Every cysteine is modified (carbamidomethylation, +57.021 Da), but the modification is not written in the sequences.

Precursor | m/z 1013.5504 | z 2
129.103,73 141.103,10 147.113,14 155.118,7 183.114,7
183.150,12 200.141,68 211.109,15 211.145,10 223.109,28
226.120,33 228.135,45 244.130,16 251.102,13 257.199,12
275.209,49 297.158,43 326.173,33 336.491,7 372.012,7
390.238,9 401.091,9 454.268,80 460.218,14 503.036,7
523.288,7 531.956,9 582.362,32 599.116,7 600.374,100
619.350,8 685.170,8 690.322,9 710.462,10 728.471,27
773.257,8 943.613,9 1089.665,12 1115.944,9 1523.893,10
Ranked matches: {"NISYSDKEFTIKPLDKK": 0.90}
Mods: none
Theoretical neutral mass: 2025.0783 Da
Mass error: +3.9 ppm
Backbone bonds with an ion: 7 of 16
Protein: Merlin (NF2, P35240)
Taxon: Homo sapiens
Measured neutral mass: 2025.086 Da
Labelled peaks:
mz,ion
600.374,y5
454.268,internal KPLD
129.103,y1-H2O
200.141,a2
275.209,y2
228.135,b2
297.158,b3-H2O
326.173,internal PLD
582.362,y5-H2O
223.109,internal SY-CO
728.471,y6
244.130,internal DK
211.109,b2-NH3
147.113,y1
460.218,b4-H2O
251.102,internal SY
183.150,internal PL-CO
1089.665,y9
257.199,y2-H2O
211.145,internal PL
710.462,y6-H2O
390.238,y3

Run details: The sample analysed here came from Homo sapiens. Digest: trypsin. Fragmentation | HCD.